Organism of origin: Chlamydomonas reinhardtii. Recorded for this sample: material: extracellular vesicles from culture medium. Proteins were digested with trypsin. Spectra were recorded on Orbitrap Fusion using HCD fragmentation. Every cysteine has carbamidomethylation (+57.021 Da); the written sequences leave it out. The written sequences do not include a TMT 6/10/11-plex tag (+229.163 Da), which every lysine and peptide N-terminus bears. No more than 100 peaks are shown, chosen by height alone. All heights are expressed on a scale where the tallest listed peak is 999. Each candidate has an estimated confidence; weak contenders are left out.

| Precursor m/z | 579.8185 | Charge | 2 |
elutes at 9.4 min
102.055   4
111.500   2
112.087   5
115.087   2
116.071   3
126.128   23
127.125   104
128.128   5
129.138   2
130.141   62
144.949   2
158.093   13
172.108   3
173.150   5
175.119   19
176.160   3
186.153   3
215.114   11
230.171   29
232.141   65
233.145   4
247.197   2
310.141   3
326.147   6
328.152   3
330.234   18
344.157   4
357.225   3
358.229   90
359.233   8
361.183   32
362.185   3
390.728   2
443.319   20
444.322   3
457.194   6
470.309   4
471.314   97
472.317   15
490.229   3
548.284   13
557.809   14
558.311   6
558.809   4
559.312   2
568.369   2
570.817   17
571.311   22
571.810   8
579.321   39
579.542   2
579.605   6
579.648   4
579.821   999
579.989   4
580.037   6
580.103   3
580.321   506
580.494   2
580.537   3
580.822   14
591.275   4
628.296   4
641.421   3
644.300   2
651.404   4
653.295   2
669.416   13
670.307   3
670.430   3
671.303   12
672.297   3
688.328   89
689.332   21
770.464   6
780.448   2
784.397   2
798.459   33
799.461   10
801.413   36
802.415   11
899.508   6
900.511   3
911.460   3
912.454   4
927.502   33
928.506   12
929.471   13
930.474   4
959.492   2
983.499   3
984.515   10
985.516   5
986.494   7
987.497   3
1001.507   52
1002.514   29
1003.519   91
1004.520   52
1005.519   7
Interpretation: QIPTEEGR
How sure: 99%
Modified residues: only the fixed ones | Formula: C46[13C]4H84N13[15N]O17 | Monoisotopic mass: 1157.6243 Da | Mass error: -1.6 ppm | Share of listed intensity explained: 68% | Bonds covered: 7 of 7 | Protein: Intraflagellar transport protein 80 (CHLRE_03g204150v5, A5Z0S9) | Location: 649-656 | Stretches of unproven order: none
Annotated peaks:
ion	m/z
E immonium	102.06
R-NH3 immonium	112.09
tag reporter	126.13
tag reporter	127.13
tag reporter	128.13
tag reporter	129.14
tag reporter	130.14
y1-NH3	158.09
y1	175.12
y2-NH3	215.11
cleaved tag	230.17
y2	232.14
y2 isotope	233.15
int(PTE-H2O)	310.14
int(PTE)	328.15
a1	330.23
y3-NH3	344.16
b1	358.23
b1 isotope	359.23
y3	361.18
y3 isotope	362.19
a2	443.32
a2 isotope	444.32
int(PTEE)	457.19
b2	471.31
b2 isotope	472.32
y4	490.23
b3	568.37
prec-H2O++	570.82
prec-NH3++	571.31
prec-NH3++ isotope	571.81
prec++	579.82
y5	591.28
a4	641.42
b4-H2O	651.40
b4	669.42
y6-NH3	671.30
y6	688.33
y6 isotope	689.33
a5	770.46
b5-H2O	780.45
b5	798.46
b5 isotope	799.46
y7	801.41
y7 isotope	802.42
a6	899.51
a6 isotope	900.51
b6	927.50
b6 isotope	928.51
b7	984.52
b7 isotope	985.52